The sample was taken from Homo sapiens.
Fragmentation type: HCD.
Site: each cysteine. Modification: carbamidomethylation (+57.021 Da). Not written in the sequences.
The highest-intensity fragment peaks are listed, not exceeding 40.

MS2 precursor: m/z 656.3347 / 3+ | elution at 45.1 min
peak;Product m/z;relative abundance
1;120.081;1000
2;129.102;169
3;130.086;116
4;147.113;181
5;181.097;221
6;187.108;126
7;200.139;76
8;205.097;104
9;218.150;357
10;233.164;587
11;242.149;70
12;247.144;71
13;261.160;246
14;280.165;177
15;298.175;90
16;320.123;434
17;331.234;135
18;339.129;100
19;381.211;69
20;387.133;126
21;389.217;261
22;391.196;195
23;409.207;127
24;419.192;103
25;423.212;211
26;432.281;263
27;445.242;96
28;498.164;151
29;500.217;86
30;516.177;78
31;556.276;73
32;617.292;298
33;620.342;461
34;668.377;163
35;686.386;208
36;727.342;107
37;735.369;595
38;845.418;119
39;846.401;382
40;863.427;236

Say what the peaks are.
ion	m/z
y1 +K	147.113
y2 +A	218.150
y3 +I	331.234
y4 +T	432.281
y6 +GM	620.342
y7 +D	735.369
y8 +Q	863.427
b2 +FI	261.160
b3 +Q	389.217
b6 +PTV	686.386
y1-18	129.102
y1-17	130.086
y2-18	200.139
y8-18	845.418
y8-17	846.401
y8-18(2+)	423.212
b6-18	668.377
a2	233.164
int. FG	205.097
int. IQ	242.149
int. VF	247.144
int. PTV-18	280.165
int. PTV	298.175
int. FGD	320.123
int. VFGD	419.192
int. PTVF	445.242
int. PTVFGD	617.292
immonium F	120.081

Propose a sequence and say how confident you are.
- FIQPTVFGDVQDGMTIAK 0.99

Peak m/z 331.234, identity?
m/z 331.234 represents y3, namely the last 3 residues (IAK), charge 1+.

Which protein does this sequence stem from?
Aldehyde dehydrogenase, mitochondrial (ALDH2, P05091), residues 397 to 414.

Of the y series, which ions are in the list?
y1, y2, y3, y4, y6, y7 and y8.